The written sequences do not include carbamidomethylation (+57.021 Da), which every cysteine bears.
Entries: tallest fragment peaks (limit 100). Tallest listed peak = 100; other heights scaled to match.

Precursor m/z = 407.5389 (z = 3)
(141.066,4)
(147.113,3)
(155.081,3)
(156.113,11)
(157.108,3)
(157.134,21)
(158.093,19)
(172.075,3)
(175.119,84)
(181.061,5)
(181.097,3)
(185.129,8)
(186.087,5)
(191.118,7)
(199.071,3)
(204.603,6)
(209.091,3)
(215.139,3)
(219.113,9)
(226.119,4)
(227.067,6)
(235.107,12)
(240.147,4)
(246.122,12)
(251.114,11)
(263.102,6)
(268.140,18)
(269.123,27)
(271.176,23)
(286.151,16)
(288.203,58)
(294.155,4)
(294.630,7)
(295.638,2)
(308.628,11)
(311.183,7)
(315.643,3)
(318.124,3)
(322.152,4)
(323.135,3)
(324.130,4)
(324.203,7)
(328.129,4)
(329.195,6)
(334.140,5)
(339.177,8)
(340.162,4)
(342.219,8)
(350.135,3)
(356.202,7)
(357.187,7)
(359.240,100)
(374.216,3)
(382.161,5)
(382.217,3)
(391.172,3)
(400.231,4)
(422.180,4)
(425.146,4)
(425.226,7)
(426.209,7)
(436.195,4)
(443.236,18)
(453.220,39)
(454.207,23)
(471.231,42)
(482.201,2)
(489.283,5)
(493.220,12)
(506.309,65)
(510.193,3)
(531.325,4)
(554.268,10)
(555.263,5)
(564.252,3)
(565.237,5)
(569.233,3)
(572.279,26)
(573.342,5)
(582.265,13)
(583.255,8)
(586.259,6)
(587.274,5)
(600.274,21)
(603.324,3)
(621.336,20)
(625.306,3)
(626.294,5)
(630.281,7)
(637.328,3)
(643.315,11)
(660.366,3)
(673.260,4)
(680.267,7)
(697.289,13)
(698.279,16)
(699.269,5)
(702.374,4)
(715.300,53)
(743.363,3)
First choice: ERANEDFAIR - confident
Modifications: none
Elemental formula: C51H81N17O18
Mass error: +0.3 ppm
Bonds covered: 8 of 9
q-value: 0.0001
Taxon: Madurella mycetomatis
Peak assignments: y(3) at 359.240; y(1) at 175.119; y(4) at 506.309; y(2) at 288.203; b(6) at 715.300; b(4) at 471.231; b(4)-18 at 453.220; b(2)-17 at 269.123; a(5) at 572.279; y(2)-17 at 271.176; b(4)-17 at 454.207; int(AI-28) at 157.134; b(5) at 600.274; y(5) at 621.336; y(1)-17 at 158.093; a(4) at 443.236; b(2)-18 at 268.140; b(2) at 286.151; b(6)-17 at 698.279; b(5)-18 at 582.265; b(6)-18 at 697.289; int(DF-28) at 235.107; int(FA) at 219.113; b(3)-18 at 339.177; int(AI) at 185.129; b(3) at 357.187; int(FA-28) at 191.118; a(3) at 329.195; int(DF) at 263.102; int(AN) at 186.087; y(4)-17 at 489.283; int(DFA) at 334.140; b(3)-17 at 340.162; y(5)-18 at 603.324; y(1)-18 at 157.108

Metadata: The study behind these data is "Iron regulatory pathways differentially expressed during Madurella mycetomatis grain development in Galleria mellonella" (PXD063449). Derived from Madurella mycetomatis. Recorded for this sample: strain: MM55; material: mycelia; treatment: iron limitation; time: 7 days; medium: iron-deplete yeast nitrogen base with glucose and glutamine, pH 6.5; extract: SDS lysate, FASP tryptic digest. Protein cleavage by trypsin. Instrument = Q Exactive; fragmentation = HCD.